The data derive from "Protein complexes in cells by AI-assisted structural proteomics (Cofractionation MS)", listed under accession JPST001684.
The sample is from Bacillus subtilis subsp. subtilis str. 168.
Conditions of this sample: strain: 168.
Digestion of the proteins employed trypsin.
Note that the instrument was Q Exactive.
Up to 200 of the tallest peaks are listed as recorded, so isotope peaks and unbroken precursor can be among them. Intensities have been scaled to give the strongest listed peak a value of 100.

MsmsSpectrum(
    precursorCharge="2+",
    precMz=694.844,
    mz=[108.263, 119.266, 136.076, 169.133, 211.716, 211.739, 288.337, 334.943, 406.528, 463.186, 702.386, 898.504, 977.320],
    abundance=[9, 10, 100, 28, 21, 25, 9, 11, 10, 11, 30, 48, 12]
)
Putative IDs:
  (-17.03)-QDTYPVSSPQKR (60%)
  something else (40%)
Assignments: Y immonium 136.08, y6 702.39, y8 898.50